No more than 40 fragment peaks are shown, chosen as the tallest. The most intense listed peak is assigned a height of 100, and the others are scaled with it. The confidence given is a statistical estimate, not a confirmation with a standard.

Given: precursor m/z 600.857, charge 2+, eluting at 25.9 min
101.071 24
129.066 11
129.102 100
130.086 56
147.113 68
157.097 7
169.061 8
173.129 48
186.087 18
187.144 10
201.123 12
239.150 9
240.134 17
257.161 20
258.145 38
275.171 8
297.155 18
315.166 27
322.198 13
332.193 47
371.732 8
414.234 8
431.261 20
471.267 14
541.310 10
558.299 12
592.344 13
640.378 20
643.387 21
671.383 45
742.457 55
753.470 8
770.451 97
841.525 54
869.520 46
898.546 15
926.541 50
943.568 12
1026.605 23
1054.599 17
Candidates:
1. SINRSLVVGQK: 99%
Modified residues: none
Elemental formula: C51H93N17O16
Calculated mass: 1199.6986 Da
Intensity explained: 89%
Bonds covered: 9 of 10
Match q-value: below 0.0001
Precursor neutral mass: 1199.699 Da
Stretches of unproven order: S1-I2
Ions assigned: 101.071 -> imm. Q, 129.102 -> y1-H2O, 130.086 -> y1-NH3, 147.113 -> y1, 157.097 -> int. VG, 173.129 -> a2, 186.087 -> int. GQ, 201.123 -> b2, 257.161 -> y2-H2O, 258.145 -> y2-NH3, 275.171 -> y2, 297.155 -> b3-H2O, 315.166 -> b3, 332.193 -> y3, 414.234 -> y4-NH3, 431.261 -> y4, 471.267 -> b4, 558.299 -> b5, 592.344 -> precursor-NH3++, 643.387 -> a6, 671.383 -> b6, 742.457 -> a7, 770.451 -> b7, 841.525 -> a8, 869.520 -> b8, 898.546 -> a9, 926.541 -> b9, 1026.605 -> a10, 1054.599 -> b10

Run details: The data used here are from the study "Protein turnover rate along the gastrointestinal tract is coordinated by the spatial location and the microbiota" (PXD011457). The analysed material came from Mus musculus. Epithelial cells were lysed in boiling SDS buffer, digested with LysC by FASP and fractionated by SAX into pH fractions. Mucus samples were prepared by FASP with guanidinium chloride. Analysis was by nanoLC-MS/MS on a Q Exactive. Experimental condition: fraction: SAX fraction pH 11. Fragmented by HCD.